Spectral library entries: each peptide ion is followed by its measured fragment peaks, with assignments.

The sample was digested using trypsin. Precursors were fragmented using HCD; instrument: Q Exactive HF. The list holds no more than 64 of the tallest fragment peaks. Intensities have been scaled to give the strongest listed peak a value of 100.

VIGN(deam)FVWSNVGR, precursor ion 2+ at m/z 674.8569
'101.072' '9.7'
'102.056' '6.8'
'110.072' '13.4'
'120.081' '48.7' = immonium F
'129.103' '25.0'
'130.087' '8.6'
'136.076' '38.9'
'143.119' '10.1' = internal IG-28
'147.113' '14.7'
'157.134' '5.3'
'159.092' '14.0' = immonium W
'159.113' '5.3'
'169.098' '6.1'
'169.134' '6.3'
'171.113' '11.9' = internal IG
'173.129' '30.0'
'175.120' '34.0' = y1
'183.114' '9.8'
'185.165' '100.0' = a2
'187.145' '20.9'
'197.129' '6.3'
'199.181' '9.8'
'200.140' '12.0'
'201.124' '27.1'
'213.160' '30.0' = b2
'215.140' '16.7'
'227.176' '5.2'
'228.135' '17.5'
'229.119' '6.7'
'232.093' '6.2'
'232.141' '7.9' = y2
'233.165' '5.5'
'235.108' '5.9'
'240.135' '13.4'
'242.151' '6.0'
'258.146' '9.2'
'261.159' '8.6'
'270.182' '6.4' = b3
'286.141' '8.6' = internal IGN(deam)
'288.204' '6.5'
'299.172' '7.4'
'300.156' '6.4'
'320.125' '9.4' = internal GN(deam)F
'327.167' '13.3'
'339.203' '6.6'
'345.178' '5.1'
'419.192' '9.0' = internal GN(deam)FV
'486.273' '5.4'
'532.285' '31.1'
'587.368' '6.5'
'688.417' '6.6'
'718.365' '64.0' = y6
'775.449' '25.5'
'817.432' '30.4' = b7
'890.475' '37.8'
'894.460' '5.3'
'964.501' '25.1' = y8
'1003.559' '11.9'
'1079.531' '8.9' = y9
'1090.594' '6.3'
'1135.570' '13.3'
'1136.553' '68.5' = y10
'1147.615' '20.5'
'1234.645' '21.4'
Confidence: 0.99

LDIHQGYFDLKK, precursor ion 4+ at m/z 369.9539
'103.055' '4.4'
'110.072' '37.5' = immonium H
'119.050' '3.6'
'120.081' '100.0' = immonium F
'129.103' '87.0' = y1-18
'130.087' '11.4' = y1-17
'136.076' '68.2' = immonium Y
'143.118' '3.7'
'147.113' '19.0' = y1
'155.093' '4.0'
'156.102' '3.4'
'157.134' '2.8'
'166.062' '3.5'
'175.120' '4.1'
'183.113' '7.6'
'193.098' '5.9'
'194.650' '23.6' = y3^2+
'201.124' '34.5' = a2
'229.119' '5.3' = b2
'234.124' '2.8'
'242.187' '13.1' = internal LK
'249.099' '3.5'
'251.151' '7.5' = internal IH
'257.198' '6.9' = y2-18
'258.182' '4.4' = y2-17
'260.198' '4.3'
'263.104' '9.4' = internal FD
'266.125' '12.7' = internal HQ
'275.208' '23.6' = y2
'286.154' '2.6'
'305.137' '3.0'
'323.147' '6.2' = internal HQG
'325.698' '7.4' = y5^2+
'335.154' '8.1'
'343.667' '17.1'
'348.168' '6.6'
'349.152' '3.0' = internal QGY
'351.142' '2.9'
'366.178' '15.3' = internal DIH
'379.206' '4.9' = y9^3+
'383.205' '3.1'
'388.293' '19.1' = y3
'436.231' '3.0' = internal IHQG
'458.216' '5.1'
'464.226' '6.0'
'486.211' '5.8' = internal HQGY
'490.765' '3.0' = y8-18^2+
'491.258' '3.8' = y8-17^2+
'494.237' '6.7' = internal DIHQ
'503.320' '27.8' = y4
'534.232' '4.1'
'551.258' '20.8'
'568.302' '5.9' = y9^2+
'571.302' '2.5'
'593.239' '2.5'
'599.296' '3.9'
'650.388' '18.1' = y5
'669.302' '3.4'
'686.327' '7.1'
'697.299' '2.5'
'714.324' '10.0'
'748.307' '5.5'
'861.392' '3.7'
'870.479' '2.6' = y7
Confidence: 0.99

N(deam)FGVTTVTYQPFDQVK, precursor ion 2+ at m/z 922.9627
'129.103' '14.7' = y1-18
'130.087' '5.0' = y1-17
'136.076' '9.1' = immonium Y
'147.113' '7.2' = y1
'157.098' '3.7' = internal GV
'175.120' '5.3'
'185.093' '6.1'
'201.124' '10.1' = internal VT
'205.098' '4.3' = internal FG
'228.135' '3.9' = internal QV
'234.124' '4.5'
'235.108' '34.6' = a2
'240.135' '5.9' = internal GVT-18
'244.094' '3.5' = internal DQ
'246.182' '3.9' = y2
'258.146' '9.5' = internal GVT
'262.119' '9.4'
'263.103' '41.6' = b2
'284.161' '6.7'
'292.130' '4.4' = a3
'304.166' '4.5' = internal FGV
'307.144' '5.5'
'319.141' '8.6'
'320.125' '75.7' = b3
'323.172' '4.7'
'341.183' '4.9'
'356.231' '4.2' = y3-18
'357.214' '6.0' = y3-17
'360.157' '8.3' = internal PFD
'374.241' '8.9' = y3
'377.183' '4.7'
'387.204' '6.3'
'391.198' '16.4' = a4
'393.178' '3.8' = internal TYQ
'419.194' '14.9' = b4
'488.216' '19.5' = internal QPFD
'489.268' '12.8' = y4
'492.245' '3.9' = a5
'502.230' '7.4' = b5-18
'507.225' '4.4'
'520.242' '7.7' = b5
'559.290' '4.4'
'585.268' '10.5'
'587.282' '14.8' = internal PFDQV
'603.279' '10.6' = b6-18
'621.288' '3.7' = b6
'668.201' '4.3'
'684.337' '4.1'
'702.348' '5.3' = b7-18
'707.305' '5.6'
'733.390' '100.0' = y6
'843.439' '8.4' = y7-18
'844.423' '21.5' = y7-17
'861.449' '7.3' = y7
'971.518' '11.4'
'979.452' '3.9'
'1024.512' '19.2' = y8
'1077.491' '7.4'
'1125.560' '52.2' = y9
'1141.647' '3.6'
'1176.560' '5.1'
'1224.630' '19.9' = y10
'1325.678' '17.7' = y11
'1426.724' '32.1' = y12
Confidence: 0.98